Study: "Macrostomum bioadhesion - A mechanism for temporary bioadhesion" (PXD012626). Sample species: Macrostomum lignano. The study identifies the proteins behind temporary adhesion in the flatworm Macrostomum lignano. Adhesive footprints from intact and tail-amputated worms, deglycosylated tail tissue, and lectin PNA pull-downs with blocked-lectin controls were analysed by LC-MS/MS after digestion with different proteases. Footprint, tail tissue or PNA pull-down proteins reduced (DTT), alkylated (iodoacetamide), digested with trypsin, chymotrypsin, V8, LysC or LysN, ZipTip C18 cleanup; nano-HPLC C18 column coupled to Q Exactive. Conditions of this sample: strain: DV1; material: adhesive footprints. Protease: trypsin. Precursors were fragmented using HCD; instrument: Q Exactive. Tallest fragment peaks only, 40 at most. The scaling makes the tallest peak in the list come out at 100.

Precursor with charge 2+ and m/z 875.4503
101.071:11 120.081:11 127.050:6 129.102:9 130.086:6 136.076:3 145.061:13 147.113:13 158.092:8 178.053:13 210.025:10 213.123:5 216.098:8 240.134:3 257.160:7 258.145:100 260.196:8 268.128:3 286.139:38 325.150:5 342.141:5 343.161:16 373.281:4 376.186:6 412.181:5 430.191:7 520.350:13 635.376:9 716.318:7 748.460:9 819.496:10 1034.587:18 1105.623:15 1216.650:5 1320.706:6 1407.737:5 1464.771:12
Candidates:
#1 [+57.0215]-DLGSSQASQALDFLLK: more likely than not
#2 D[+57.0215]LGSSQASQALDFLLK: less likely
Too few site-determining ions to place the modification firmly.
Matched peaks (first sequence): y1+ (147.113) | y2+ (260.196) | y3+ (373.281) | y4+ (520.350) | y5+ (635.376) | y6+ (748.460) | y7+ (819.496) | y9+ (1034.587) | y10+ (1105.623) | y12+ (1320.706) | y13+ (1407.737) | y14+ (1464.771) | b2+ (286.139) | b3+ (343.161) | b4+ (430.191) | b7+ (716.318) | y1-H2O+ (129.102) | y1-NH3+ (130.086) | y11-NH3+ (1216.650) | b2-H2O+ (268.128) | b3-H2O+ (325.150) | b4-H2O+ (412.181) | a1+ (145.061) | a2+ (258.145) | int(SQ) (216.098) | int(LDF) (376.186) | imm Q (101.071) | imm F (120.081)